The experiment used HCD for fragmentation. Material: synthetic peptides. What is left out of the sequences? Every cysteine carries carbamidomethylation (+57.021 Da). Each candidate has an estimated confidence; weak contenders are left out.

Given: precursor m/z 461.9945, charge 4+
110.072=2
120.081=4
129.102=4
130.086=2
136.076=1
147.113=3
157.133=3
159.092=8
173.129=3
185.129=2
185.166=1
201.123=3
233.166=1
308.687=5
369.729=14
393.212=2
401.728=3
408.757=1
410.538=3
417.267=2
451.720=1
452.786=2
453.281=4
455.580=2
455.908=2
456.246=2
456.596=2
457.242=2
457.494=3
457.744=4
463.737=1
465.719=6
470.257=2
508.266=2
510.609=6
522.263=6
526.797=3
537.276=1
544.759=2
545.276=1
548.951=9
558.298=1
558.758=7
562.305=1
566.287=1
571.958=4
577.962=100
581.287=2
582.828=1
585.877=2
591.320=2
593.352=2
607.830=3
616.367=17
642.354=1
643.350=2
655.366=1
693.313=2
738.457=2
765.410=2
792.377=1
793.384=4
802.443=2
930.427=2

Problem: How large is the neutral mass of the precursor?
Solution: 1843.949 Da; that is (m/z − 1.00728) times 4.

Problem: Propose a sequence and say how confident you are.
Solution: ISDGYKEIHWPSTALK (0.99)

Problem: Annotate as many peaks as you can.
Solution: y1 (147.11) | y6 (616.37) | y6 2+ (308.69) | y7 (802.44) | y7 2+ (401.73) | y8 2+ (470.26) | y9 2+ (526.80) | y10 2+ (591.32) | y11 2+ (655.37) | y13 2+ (765.41) | y13 3+ (510.61) | y14 3+ (548.95) | y15 3+ (577.96) | b2 (201.12) | b9 2+ (522.26) | b10 3+ (410.54) | y1-H2O (129.10) | y1-NH3 (130.09) | y7-NH3 2+ (393.21) | a2 (173.13) | precursor-H2O 4+ (457.49) | internal AL-CO (157.13) | internal AL (185.13) | imm. H (110.07) | imm. Y (136.08) | imm. W (159.09) | precursor-H2O 4+ isotope (457.74)

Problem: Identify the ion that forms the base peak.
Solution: The signal at m/z 577.962 corresponds to y15 3+, namely the last 15 residues (SDGYKEIHWPSTALK), charge 3+.

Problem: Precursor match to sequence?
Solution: We calculate m/z 461.9940, so the error is +1.1 ppm.

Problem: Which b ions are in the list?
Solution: b2, b9 and b10.